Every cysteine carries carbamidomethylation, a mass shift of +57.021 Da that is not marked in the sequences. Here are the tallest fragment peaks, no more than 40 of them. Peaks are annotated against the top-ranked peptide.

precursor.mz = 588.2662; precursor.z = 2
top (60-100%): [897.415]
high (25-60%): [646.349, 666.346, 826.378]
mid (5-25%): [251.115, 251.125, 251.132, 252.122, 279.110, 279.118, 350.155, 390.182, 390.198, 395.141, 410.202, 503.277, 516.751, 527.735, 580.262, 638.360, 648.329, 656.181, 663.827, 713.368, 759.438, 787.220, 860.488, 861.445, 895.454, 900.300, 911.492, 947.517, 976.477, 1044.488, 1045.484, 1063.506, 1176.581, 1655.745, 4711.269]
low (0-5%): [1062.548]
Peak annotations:
- 390.198: y4
- 503.277: y5
- 666.346: y6
- 826.378: y7
- 897.415: y8
- 1044.488: y9
- 279.118: b2
- 350.155: b3
- 648.329: y6-H2O
- 251.125: a2
- 395.141: int. ACY
Shortlist:
* MFACYIGGEK (prob. 99%)
Modifications: only the fixed ones | Precursor error: +2.3 ppm | Explained intensity: 50% | Backbone bonds with an ion: 6 of 9 | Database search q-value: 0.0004 | Precursor neutral mass: 1174.518 Da
Looks chimeric with: IDSTLEQTLR, charge 2, m/z 588.32; its peaks: y5 646.349, y6 759.438, y7 860.488, y8 947.517, y9 1062.548

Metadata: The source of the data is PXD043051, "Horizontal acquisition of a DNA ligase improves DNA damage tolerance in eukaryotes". The biological material was derived from Adineta vaga. The sample: material: whole animal soluble protein extract. Enzymatic digestion was performed using trypsin. The mass spectrometer was timsTOF Pro.